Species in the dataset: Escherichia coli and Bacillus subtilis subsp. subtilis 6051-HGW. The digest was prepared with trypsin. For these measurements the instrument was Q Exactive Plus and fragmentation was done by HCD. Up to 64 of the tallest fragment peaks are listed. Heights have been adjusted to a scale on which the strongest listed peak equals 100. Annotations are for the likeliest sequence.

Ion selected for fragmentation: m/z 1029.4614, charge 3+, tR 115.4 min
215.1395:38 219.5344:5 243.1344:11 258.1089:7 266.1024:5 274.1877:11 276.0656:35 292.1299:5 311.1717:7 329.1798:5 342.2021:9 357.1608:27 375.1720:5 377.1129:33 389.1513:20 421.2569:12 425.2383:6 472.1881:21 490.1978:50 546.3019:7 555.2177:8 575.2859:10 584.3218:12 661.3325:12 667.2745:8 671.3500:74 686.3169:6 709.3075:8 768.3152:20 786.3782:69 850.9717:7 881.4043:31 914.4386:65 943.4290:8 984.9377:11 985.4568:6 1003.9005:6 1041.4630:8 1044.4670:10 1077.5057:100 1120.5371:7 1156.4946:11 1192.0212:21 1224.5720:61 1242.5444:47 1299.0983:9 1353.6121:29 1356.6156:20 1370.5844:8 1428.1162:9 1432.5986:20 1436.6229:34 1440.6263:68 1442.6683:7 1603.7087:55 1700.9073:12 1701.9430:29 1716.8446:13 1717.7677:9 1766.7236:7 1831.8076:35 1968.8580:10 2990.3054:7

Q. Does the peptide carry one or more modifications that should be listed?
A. Yes, it bears carbamidomethylation on C3.

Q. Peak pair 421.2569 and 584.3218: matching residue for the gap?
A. Spacing 163.0649 -> tyrosine (Y), residue mass 163.0633.

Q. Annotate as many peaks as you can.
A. 274.19 y2; 421.26 y3; 584.32 y4; 671.35 y5; 786.38 y6; 914.44 y7; 1077.51 y8; 1224.57 y9; 1353.61 y10; 1440.63 y11; 1603.71 y12; 1831.81 y14; 1968.86 y15; 984.94 y15(2+); 1041.46 y16(2+); 1156.49 y18(2+); 1192.02 y19(2+); 1242.54 y20(2+); 1299.10 y21(2+); 1356.62 y22(2+); 1436.62 y23(2+); 215.14 b2; 375.17 b3; 490.20 b4; 1370.58 b12; 1428.12 y23-NH3(2+); 357.16 b3-H2O; 472.19 b4-H2O; 686.32 b6-H2O; 276.07 internal C[+57.0215]D; 292.13 internal YQ; 377.11 internal TC[+57.0215]D; 389.15 internal C[+57.0215]DL

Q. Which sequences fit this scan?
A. LTC[+57.0215]DLTADDLHDLYSEFYQDSYFVR, probability 0.99